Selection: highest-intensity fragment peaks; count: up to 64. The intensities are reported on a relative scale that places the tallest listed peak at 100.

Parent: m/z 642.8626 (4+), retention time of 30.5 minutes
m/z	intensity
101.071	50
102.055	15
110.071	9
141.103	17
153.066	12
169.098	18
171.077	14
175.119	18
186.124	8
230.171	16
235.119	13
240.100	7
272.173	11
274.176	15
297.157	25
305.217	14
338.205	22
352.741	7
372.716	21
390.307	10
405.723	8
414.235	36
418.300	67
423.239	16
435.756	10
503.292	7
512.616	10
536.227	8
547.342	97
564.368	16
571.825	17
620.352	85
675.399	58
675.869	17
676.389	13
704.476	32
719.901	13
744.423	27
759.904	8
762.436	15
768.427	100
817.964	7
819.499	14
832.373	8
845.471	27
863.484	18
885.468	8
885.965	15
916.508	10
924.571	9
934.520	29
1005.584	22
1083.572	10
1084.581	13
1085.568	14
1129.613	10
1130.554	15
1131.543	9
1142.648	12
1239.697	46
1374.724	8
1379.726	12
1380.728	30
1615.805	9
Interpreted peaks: 175.119 = y1 | 272.173 = y2 | 704.476 = y3 | 352.741 = y3++ | 819.499 = y4 | 1005.584 = y5 | 503.292 = y5++ | 1142.648 = y6 | 571.825 = y6++ | 1239.697 = y7 | 620.352 = y7++ | 719.901 = y9++ | 768.427 = y10++ | 512.616 = y10+++ | 817.964 = y11++ | 418.300 = b1 | 547.342 = b2 | 675.399 = b3 | 762.436 = b4 | 863.484 = b5 | 934.520 = b6 | 675.869 = y8-NH3++ | 744.423 = b4-H2O | 845.471 = b5-H2O | 916.508 = b6-H2O | 390.307 = a1 | 141.103 = int(PA-CO) | 169.098 = int(PA) | 235.119 = int(PH) | 297.157 = int(PAQ) | 536.227 = int(PHWD) | 101.071 = imm Q | 102.055 = imm E | 110.071 = imm H | 305.217 = cleaved tag
First choice: (tmtpro)-LEQSTAVPAQPHWDK(tmtpro)PR
Confidence: 99%
Modifications: a TMTpro tag on the N-terminus and a TMTpro tag on K15 | Theoretical neutral mass: 2567.4106 Da | Precursor error: +4.2 ppm | Matched intensity: 71% | Backbone bonds with an ion: 15 of 16 | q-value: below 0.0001 | Precursor neutral mass: 2567.421 Da

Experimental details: Sample origin: Mus musculus. Experimental condition: material: medial prefrontal cortex. Protein digestion was performed with trypsin. The instrument was Orbitrap Fusion Lumos.